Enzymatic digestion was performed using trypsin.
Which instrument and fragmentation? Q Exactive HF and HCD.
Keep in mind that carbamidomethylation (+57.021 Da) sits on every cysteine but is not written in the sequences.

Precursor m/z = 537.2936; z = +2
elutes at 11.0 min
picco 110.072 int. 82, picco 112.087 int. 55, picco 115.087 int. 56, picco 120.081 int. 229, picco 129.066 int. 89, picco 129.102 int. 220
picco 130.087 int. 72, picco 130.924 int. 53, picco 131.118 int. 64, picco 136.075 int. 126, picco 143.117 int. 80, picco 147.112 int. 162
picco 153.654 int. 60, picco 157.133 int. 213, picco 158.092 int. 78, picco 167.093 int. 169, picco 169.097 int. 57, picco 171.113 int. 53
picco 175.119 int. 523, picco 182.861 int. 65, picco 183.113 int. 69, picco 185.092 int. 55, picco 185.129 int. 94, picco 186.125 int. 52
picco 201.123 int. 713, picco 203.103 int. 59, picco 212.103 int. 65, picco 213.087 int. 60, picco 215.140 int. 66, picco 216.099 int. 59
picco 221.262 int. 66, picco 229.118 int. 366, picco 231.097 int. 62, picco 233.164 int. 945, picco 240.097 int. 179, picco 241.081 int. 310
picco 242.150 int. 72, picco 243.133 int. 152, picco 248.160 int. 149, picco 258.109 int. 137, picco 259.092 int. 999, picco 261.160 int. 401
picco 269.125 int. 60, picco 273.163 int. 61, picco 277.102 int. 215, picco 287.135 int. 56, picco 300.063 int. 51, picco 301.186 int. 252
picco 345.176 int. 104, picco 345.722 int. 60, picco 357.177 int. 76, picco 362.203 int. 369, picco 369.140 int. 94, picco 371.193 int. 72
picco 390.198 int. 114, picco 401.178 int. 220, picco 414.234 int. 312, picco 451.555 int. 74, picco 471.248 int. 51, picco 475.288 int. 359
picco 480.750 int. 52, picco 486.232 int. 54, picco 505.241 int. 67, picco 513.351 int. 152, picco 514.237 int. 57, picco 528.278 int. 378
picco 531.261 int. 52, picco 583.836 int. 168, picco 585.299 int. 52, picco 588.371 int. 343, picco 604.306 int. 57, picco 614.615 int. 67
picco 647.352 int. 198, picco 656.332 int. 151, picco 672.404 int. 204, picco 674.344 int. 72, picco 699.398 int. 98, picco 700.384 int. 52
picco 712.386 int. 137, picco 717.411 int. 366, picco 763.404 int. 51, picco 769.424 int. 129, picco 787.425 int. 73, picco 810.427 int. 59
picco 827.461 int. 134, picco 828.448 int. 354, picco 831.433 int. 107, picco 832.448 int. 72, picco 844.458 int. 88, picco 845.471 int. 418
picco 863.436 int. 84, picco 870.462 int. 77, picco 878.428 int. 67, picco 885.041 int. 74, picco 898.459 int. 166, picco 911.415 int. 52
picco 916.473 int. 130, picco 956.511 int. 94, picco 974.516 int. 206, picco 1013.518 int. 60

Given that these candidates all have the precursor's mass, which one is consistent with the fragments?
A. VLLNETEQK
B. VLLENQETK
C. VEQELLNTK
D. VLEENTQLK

Option: C; peptide: VEQELLNTK.

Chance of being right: 0.99
Peaks accounted for:
201.12: a2
845.47: y7
362.20: y3
717.41: y6
229.12: b2
475.29: y4
828.45: y7-17
588.37: y5
414.23: y7-18^2
129.10: y1-18
974.52: y8
147.11: y1
248.16: y2
712.39: b6
827.46: y7-18
345.18: y3-17
699.40: y6-18
956.51: y8-18
357.18: b3
371.19: int(QEL)
130.09: y1-17
700.38: y6-17